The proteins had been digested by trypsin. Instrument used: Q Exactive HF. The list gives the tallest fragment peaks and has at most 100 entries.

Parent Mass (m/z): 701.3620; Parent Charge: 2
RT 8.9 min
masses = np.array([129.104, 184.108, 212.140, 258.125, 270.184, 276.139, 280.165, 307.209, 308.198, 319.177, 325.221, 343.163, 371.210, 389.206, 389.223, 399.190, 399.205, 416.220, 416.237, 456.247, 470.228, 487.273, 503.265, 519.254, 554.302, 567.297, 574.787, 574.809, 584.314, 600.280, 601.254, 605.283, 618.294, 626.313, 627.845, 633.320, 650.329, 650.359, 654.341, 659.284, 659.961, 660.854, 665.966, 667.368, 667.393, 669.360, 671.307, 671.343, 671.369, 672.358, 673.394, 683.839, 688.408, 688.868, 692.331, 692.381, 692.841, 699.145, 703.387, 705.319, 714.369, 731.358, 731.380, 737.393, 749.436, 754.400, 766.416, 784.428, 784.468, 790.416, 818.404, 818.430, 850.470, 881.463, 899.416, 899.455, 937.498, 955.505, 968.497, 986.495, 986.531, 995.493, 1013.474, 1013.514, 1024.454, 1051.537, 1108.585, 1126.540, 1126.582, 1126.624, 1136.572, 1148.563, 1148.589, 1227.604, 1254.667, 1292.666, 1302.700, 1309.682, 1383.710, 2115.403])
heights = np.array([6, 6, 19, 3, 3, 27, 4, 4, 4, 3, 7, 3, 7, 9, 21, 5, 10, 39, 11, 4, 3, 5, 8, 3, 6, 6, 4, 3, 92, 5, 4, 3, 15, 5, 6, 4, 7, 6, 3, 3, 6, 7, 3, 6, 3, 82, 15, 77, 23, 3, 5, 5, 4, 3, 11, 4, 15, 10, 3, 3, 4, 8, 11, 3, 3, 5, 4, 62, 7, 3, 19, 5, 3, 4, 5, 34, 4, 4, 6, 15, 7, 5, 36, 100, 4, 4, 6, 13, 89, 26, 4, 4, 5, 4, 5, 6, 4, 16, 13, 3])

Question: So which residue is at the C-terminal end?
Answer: Arginine (R)

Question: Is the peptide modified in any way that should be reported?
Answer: Yes. Mods: oxidation on M1.

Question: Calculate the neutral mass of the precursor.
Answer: The value is 1400.709 Da, the product of (m/z − 1.00728) and 2.

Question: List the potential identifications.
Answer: M[Oxidation]KLNDLSPAPGSR
Match confidence: secure, 99%
Alternative assignments: nothing close

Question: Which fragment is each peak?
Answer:
mz,ion
319.177,y3
416.220,y4
584.314,y6
671.343,y7
784.428,y8
899.455,y9
1013.514,y10
1126.582,y11
1254.667,y12
627.845,y12++
276.139,b2
389.223,b3
503.265,b4
618.294,b5
731.380,b6
818.404,b7
986.495,b9
1227.604,b12
399.205,y4-NH3
470.228,y5-NH3
567.297,y6-NH3
766.416,y8-H2O
881.463,y9-H2O
995.493,y10-H2O
1108.585,y11-H2O
212.140,b2-CH4SO
258.125,b2-H2O
325.221,b3-CH4SO
371.210,b3-H2O
600.280,b5-H2O
601.254,b5-NH3
968.497,b9-H2O
790.416,a7
669.360,precursor-CH4SO++
692.841,precursor-NH3++
343.163,int(LND)
456.247,int(LNDL)

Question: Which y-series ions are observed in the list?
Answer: y3, y4, y6, y7, y8, y9, y10, y11 and y12.